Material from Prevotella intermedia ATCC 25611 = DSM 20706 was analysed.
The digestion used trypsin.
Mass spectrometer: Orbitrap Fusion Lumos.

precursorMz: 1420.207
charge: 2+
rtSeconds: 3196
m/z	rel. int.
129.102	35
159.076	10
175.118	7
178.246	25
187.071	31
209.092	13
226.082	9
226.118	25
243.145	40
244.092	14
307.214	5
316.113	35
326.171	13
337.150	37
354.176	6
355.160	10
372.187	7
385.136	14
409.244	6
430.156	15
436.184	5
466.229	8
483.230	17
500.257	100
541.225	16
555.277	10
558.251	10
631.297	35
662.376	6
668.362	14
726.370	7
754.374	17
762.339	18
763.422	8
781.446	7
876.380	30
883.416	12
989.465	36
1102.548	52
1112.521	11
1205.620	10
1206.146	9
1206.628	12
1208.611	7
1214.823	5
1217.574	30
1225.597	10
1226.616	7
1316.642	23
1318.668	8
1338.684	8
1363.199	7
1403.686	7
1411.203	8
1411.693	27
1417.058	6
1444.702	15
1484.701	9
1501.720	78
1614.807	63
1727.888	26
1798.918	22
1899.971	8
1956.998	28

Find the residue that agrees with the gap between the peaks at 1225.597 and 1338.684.
The observed gap, 113.087, agrees with the residue mass of leucine or isoleucine (L/I), 113.084.

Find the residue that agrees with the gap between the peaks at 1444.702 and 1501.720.
Taking the difference yields 57.018, in agreement with glycine (G), residue mass 57.021.

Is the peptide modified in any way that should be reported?
No, none.

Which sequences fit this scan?
DAENKPVEGTAILGQVDILNMMPNNR (prob. 99%)

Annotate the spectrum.
159.076  a2
175.118  y1
187.071  b2
226.082  int EN-18
243.145  int NK
244.092  int EN
316.113  b3
326.171  int PVE
354.176  int ENK-18
372.187  int ENK
430.156  b4
483.230  y4-17
500.257  y4
541.225  b5-17
555.277  int PVEGTA
558.251  b5
631.297  y5
754.374  b7
762.339  y6
876.380  y7
883.416  b8
989.465  y8
1102.548  y9
1112.521  b11
1205.620  y22^2
1217.574  y10
1225.597  b12
1316.642  y11
1318.668  y24-17^2
1338.684  b13
1411.203  prec-18^2
1411.693  prec-17^2
1444.702  y12
1484.701  y13-17
1501.720  y13
1614.807  y14
1727.888  y15
1798.918  y16
1899.971  y17
1956.998  y18